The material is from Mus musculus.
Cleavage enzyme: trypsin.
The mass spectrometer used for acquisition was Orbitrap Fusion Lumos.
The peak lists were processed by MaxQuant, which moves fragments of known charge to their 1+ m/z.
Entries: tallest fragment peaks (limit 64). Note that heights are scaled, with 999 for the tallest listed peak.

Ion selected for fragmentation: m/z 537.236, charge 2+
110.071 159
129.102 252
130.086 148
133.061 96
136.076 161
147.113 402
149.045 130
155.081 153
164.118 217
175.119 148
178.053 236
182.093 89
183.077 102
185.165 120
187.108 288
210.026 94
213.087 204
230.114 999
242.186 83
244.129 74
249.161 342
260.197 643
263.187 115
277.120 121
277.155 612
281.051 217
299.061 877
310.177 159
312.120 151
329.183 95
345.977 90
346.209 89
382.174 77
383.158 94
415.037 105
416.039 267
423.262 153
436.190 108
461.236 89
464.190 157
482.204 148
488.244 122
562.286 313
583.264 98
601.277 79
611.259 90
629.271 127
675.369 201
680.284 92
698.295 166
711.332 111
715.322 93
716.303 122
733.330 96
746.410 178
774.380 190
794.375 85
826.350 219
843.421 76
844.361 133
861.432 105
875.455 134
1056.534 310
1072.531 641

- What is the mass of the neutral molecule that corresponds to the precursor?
  Computed: 1072.457 Da. Method: (m/z − 1.00728) × 2.

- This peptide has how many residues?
  9 residues in total.

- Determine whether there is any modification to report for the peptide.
  No.

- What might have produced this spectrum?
  ENTHFSQPN
Match probability: 99%

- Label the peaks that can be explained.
  110.071 -> imm. H, 133.061 -> y1, 213.087 -> y2-NH3, 230.114 -> y2, 464.190 -> b4-H2O, 482.204 -> b4, 601.277 -> a5, 611.259 -> b5-H2O, 629.271 -> b5, 698.295 -> b6-H2O, 711.332 -> y6-H2O, 716.303 -> b6, 826.350 -> b7-H2O, 844.361 -> b7

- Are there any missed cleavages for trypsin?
  No.

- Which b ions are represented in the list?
  b4, b5, b6 and b7.

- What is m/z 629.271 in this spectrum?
  m/z 629.271 corresponds to b5, i.e. the first 5 residues (ENTHF), charge 1+.